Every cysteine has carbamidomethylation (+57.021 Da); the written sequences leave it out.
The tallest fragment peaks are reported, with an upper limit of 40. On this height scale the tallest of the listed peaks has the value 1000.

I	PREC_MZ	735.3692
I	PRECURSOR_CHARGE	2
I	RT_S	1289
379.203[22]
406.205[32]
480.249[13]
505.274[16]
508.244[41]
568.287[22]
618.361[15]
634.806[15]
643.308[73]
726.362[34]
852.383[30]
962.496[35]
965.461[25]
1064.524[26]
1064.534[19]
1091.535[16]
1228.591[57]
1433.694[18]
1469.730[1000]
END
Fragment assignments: y4 406.205, y5 505.274, y6 618.361, y10 962.496, y11 1091.535, y12 1228.591, y13++ 643.308, b4 379.203, b5 508.244, b9 852.383, b10 965.461, b11 1064.534, b12++ 568.287, y13-NH3++ 634.806, a5 480.249, parent-H2O++ 726.362, parent 1469.730
Top hit: ALGHEGTGEIVAMGK
Confidence: secure
Modifications: none
Monoisotopic mass: 1468.7344 Da
Mass error: -7.2 ppm
Bonds covered: 8 of 14
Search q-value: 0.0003

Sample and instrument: Digest: trypsin.